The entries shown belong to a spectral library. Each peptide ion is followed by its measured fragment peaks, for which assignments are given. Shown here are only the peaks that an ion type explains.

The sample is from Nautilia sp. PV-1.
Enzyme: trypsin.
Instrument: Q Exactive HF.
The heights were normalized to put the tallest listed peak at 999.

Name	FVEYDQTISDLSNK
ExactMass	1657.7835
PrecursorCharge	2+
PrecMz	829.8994
	120.08 : 455 [F immonium]
	129.10 : 98 [y1-H2O]
	136.08 : 58 [Y immonium]
	147.11 : 25 [y1]
	219.15 : 999 [a2]
	229.12 : 32 [int VE]
	244.09 : 30 [int DQ]
	247.14 : 504 [b2]
	261.16 : 77 [y2]
	265.12 : 86 [int EY-CO]
	275.10 : 60 [int EY-H2O]
	293.11 : 21 [int EY]
	345.14 : 21 [int DQT]
	348.19 : 183 [y3]
	376.19 : 208 [b3]
	392.18 : 22 [int VEY]
	407.16 : 26 [int YDQ]
	461.27 : 150 [y4]
	576.30 : 131 [y5]
	663.33 : 409 [y6]
	776.41 : 153 [y7]
	877.46 : 206 [y8]
	988.49 : 108 [y9-NH3]
	1005.52 : 143 [y9]
	1120.54 : 288 [y10]
	1283.61 : 297 [y11]
	1394.64 : 87 [y12-H2O]
	1412.65 : 245 [y12]
$$$$
Probability: 99%

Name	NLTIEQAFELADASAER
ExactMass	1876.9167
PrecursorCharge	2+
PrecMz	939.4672
	120.08 : 206 [F immonium]
	175.12 : 134 [y1]
	187.14 : 115 [int LT-CO]
	197.13 : 132 [int LT-H2O]
	200.14 : 512 [a2]
	215.14 : 534 [int LT]
	228.13 : 572 [b2]
	243.13 : 142 [int IE]
	311.17 : 926 [b3-H2O]
	329.18 : 367 [b3]
	424.25 : 176 [b4-H2O]
	462.23 : 113 [y4]
	533.27 : 458 [y5]
	571.31 : 110 [b5]
	648.29 : 112 [y6]
	719.33 : 480 [y7]
	832.41 : 452 [y8]
	961.45 : 490 [y9]
	1108.53 : 999 [y10]
	1179.56 : 934 [y11]
	1289.60 : 302 [y12-H2O]
	1307.62 : 443 [y12]
	1436.66 : 878 [y13]
	1549.74 : 340 [y14]
	1650.79 : 154 [y15]
$$$$
Probability: 99%

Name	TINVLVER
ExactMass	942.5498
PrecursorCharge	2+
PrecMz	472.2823
	175.12 : 128 [y1]
	185.16 : 22 [int VL-CO]
	186.12 : 74 [int NV-CO]
	187.14 : 999 [a2]
	197.13 : 45 [b2-H2O]
	213.16 : 43 [int VL]
	214.12 : 46 [int NV]
	215.14 : 120 [b2]
	228.13 : 20 [int IN]
	287.13 : 29 [y2-NH3]
	304.16 : 23 [y2]
	327.20 : 65 [int INV]
	329.18 : 82 [b3]
	386.20 : 28 [y3-NH3]
	403.23 : 93 [y3]
	426.27 : 12 [int NVLV]
	499.29 : 12 [y4-NH3]
	516.31 : 238 [y4]
	615.38 : 137 [y5]
	712.40 : 88 [y6-NH3]
	729.42 : 829 [y6]
$$$$
Probability: 99%

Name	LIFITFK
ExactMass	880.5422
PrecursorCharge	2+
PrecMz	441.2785
	120.08 : 428 [F immonium]
	129.10 : 289 [y1-H2O]
	147.11 : 103 [y1]
	199.18 : 999 [a2]
	227.17 : 144 [b2]
	233.16 : 344 [int IF-CO]
	261.16 : 146 [int IF]
	294.18 : 391 [y2]
	395.23 : 420 [y3]
	508.31 : 94 [y4]
	655.38 : 896 [y5]
$$$$
Probability: 99%

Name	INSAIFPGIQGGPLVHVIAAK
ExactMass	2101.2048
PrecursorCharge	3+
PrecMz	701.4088
	120.08 : 215 [F immonium]
	129.10 : 87 [y1-H2O]
	147.11 : 109 [y1]
	155.08 : 171 [int PG]
	202.08 : 139 [int NS]
	211.11 : 150 [b2-NH3]
	218.15 : 103 [y2]
	228.13 : 351 [b2]
	268.17 : 162 [int PGI]
	272.16 : 204 [y3-NH3]
	273.12 : 208 [int NSA]
	289.19 : 196 [y3]
	297.16 : 181 [b3-H2O]
	302.15 : 94 [int FPG]
	315.17 : 173 [b3]
	368.19 : 214 [b4-H2O]
	369.18 : 158 [b4-NH3]
	386.20 : 268 [b4]
	396.22 : 239 [int PGIQ]
	402.27 : 185 [y4]
	501.34 : 92 [y5]
	586.85 : 115 [y12-NH3^2]
	638.40 : 218 [y6]
	728.93 : 999 [y15^2]
	802.47 : 423 [y16^2]
	947.60 : 164 [y9]
	1004.62 : 93 [y10]
	1061.65 : 437 [y11]
	1172.68 : 136 [y12-NH3]
	1189.70 : 127 [y12]
	1456.86 : 210 [y15]
$$$$
Probability: 99%